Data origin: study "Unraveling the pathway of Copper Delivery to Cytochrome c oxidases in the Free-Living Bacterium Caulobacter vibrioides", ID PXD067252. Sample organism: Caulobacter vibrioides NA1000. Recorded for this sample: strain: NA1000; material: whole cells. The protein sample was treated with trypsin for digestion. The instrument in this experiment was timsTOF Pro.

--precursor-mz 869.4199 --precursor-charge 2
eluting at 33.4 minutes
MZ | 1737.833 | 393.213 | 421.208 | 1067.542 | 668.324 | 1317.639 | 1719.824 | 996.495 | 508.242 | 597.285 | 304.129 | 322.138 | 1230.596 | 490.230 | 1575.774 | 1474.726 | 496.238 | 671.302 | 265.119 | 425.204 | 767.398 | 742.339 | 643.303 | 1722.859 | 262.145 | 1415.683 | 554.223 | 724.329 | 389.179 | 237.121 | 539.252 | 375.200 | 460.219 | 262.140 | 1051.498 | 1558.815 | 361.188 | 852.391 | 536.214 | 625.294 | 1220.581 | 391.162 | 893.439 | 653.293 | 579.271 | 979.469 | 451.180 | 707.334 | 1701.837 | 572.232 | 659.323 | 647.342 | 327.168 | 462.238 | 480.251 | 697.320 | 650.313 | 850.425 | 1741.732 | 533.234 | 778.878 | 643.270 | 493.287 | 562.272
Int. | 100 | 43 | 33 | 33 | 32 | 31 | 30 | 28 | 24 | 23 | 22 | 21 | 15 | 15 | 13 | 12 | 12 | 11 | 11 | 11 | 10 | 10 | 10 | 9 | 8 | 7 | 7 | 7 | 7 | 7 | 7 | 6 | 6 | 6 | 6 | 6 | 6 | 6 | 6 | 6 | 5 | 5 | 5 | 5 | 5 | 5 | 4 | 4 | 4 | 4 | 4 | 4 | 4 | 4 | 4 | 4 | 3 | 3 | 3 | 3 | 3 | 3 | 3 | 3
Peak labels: {"262.14": "y2 +DK", "425.20": "y3 +Y", "496.24": "y4 +A", "597.29": "y5 +T", "668.32": "y6 +A", "767.40": "y7 +V", "996.50": "y9 +QT", "1067.54": "y10 +A", "1230.60": "y11 +Y", "1317.64": "y12 +S", "659.32": "y12²⁺", "265.12": "b2 +YT", "322.14": "b3 +G", "421.21": "b4 +V", "508.24": "b5 +S", "671.30": "b6 +Y", "742.34": "b7 +A", "579.27": "y5-H2O", "650.31": "y6-H2O", "850.43": "y8-H2O", "979.47": "y9-NH3", "778.88": "y15-H2O²⁺", "304.13": "b3-H2O", "490.23": "b5-H2O", "653.29": "b6-H2O", "724.33": "b7-H2O", "852.39": "b8-H2O", "237.12": "a2", "393.21": "a4", "1737.83": "precursor", "451.18": "int(TAYD)"}
Candidate sequences:
  YTGVSYAQTVATAYDK	0.99
PTMs: none
Chemical formula: C78H116N18O27
From protein: S-layer protein (rsaA, P35828)
Residues: 127-142
Protein's organism: Caulobacter vibrioides
Cleavage: one end was not made by the enzyme